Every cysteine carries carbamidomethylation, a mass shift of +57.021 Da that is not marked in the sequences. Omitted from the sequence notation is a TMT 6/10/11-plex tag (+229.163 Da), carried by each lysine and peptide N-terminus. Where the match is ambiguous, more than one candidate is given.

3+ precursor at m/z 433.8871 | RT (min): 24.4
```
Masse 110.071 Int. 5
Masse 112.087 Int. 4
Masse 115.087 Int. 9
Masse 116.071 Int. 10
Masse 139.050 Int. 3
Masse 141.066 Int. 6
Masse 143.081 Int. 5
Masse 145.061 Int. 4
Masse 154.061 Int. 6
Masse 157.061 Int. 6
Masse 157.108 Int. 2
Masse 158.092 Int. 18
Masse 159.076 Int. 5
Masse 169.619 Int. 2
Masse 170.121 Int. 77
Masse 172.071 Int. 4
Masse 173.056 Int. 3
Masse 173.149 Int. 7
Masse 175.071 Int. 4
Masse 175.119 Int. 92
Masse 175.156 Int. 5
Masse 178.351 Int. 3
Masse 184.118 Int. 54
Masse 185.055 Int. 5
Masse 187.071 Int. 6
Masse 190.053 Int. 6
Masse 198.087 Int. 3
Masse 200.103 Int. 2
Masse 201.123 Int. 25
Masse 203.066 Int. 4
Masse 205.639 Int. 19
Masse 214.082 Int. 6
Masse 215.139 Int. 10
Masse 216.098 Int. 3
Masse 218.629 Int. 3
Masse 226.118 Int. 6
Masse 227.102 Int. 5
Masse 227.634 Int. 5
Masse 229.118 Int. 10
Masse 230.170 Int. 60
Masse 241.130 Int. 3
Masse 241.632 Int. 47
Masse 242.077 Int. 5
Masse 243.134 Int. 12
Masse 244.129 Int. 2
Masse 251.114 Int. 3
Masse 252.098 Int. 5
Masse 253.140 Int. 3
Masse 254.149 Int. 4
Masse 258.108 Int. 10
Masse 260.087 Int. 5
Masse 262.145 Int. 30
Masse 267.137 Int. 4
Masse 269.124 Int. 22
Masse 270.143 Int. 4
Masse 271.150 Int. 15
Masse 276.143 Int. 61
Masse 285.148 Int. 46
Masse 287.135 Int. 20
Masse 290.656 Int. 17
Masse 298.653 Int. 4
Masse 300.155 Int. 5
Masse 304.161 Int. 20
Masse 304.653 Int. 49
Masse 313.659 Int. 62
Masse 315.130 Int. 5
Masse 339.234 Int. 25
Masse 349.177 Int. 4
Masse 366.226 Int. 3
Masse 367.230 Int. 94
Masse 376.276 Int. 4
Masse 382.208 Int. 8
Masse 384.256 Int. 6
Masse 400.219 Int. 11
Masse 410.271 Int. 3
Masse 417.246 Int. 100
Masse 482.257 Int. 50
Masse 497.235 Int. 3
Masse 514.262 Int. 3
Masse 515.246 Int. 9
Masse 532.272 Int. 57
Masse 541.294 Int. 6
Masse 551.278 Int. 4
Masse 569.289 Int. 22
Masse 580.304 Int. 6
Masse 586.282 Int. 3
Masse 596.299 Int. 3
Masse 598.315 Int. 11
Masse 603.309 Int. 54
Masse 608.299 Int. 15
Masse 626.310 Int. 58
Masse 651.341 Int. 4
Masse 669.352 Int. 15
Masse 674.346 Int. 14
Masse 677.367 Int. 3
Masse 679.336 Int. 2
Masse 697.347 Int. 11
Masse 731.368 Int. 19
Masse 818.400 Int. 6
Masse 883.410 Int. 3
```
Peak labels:
175.119,y1
304.161,y2
417.246,y3
532.272,y4
603.309,y5
674.346,y6
731.368,y7
818.400,y8
367.230,b1
184.118,b1(2+)
482.257,b2
241.632,b2(2+)
569.289,b3
285.148,b3(2+)
626.310,b4
313.659,b4(2+)
697.347,b5
349.177,b5(2+)
883.410,b7
157.108,y1-18
158.092,y1-17
287.135,y2-17
400.219,y3-17
514.262,y4-18
515.246,y4-17
586.282,y5-17
551.278,b3-18
276.143,b3-18(2+)
608.299,b4-18
304.653,b4-18(2+)
679.336,b5-18
339.234,a1
541.294,a3
598.315,a4
669.352,a5
115.087,internal-AA-28
143.081,internal-AA
145.061,internal-SG
159.076,internal-AD-28
175.071,internal-DS-28
185.055,internal-DS-18
187.071,internal-AD
198.087,internal-SGA-18
200.103,internal-GAA
201.123,internal-DL-28
203.066,internal-DS
215.139,internal-LE-28
216.098,internal-SGA
229.118,internal-DL
242.077,internal-DSG-18
243.134,internal-LE
258.108,internal-AAD
260.087,internal-DSG
300.155,internal-ADL
315.130,internal-GAAD
110.071,Imm-H
112.087,Imm-R-17
230.170,cleaved tag
ID: HDSGAADLER
Assignment confidence: high, 99%
Mods: only the fixed ones | Monoisotopic mass: 1298.6418 Da | Share of listed intensity explained: 79% | Bonds covered: 9 of 9 | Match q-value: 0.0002

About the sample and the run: Species in the dataset: Homo sapiens and Mus musculus. Conditions of this sample: material: patient-derived xenograft tumor; clinical group: ER-positive breast cancer; fraction: 04. Cleaved with trypsin. For these measurements the instrument was LTQ Orbitrap and fragmentation was done by HCD.